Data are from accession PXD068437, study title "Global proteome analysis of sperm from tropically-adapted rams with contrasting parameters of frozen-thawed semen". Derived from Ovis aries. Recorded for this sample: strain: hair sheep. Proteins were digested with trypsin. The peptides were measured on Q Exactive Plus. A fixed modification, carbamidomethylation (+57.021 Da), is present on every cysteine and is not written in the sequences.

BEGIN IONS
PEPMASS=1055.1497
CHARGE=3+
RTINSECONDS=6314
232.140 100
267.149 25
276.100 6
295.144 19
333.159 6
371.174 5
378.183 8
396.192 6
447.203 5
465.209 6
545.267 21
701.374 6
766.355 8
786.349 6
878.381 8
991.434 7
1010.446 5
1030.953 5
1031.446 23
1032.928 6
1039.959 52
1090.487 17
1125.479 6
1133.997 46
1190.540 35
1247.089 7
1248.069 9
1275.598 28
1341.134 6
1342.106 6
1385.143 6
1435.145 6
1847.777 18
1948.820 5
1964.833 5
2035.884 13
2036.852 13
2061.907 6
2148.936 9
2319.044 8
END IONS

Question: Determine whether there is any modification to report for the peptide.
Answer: Nope.

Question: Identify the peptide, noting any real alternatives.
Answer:
#1 FFTSMGLLSTPPEFWENSMMERPTDGR - 0.99

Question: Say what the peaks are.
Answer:
y2: 232.140
a2: 267.149
internal SMG: 276.100
b2: 295.144
b3-H2O: 378.183
b3: 396.192
b4-H2O: 465.209
y5: 545.267
y6: 701.374
b7-H2O: 766.355
internal PPEFWE: 786.349
y14 2+: 878.381
y16 2+: 991.434
y17-H2O 2+: 1030.953
y17-NH3 2+: 1031.446
y17 2+: 1039.959
y18 2+: 1090.487
y19-NH3 2+: 1125.479
y19 2+: 1133.997
y20 2+: 1190.540
y21 2+: 1247.089
y22 2+: 1275.598
y23 2+: 1341.134
y25 2+: 1435.145
y16-NH3: 1964.833
y17-NH3: 2061.907

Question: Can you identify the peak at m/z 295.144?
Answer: Peak m/z 295.144 -> b2: the first 2 residues (FF), charge 1+.

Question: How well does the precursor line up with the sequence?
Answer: Error in ppm: +0.7 (calculated m/z 1055.1489).

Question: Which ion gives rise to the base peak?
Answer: m/z 232.140 is due to y2, that is, the last 2 residues (GR), charge 1+.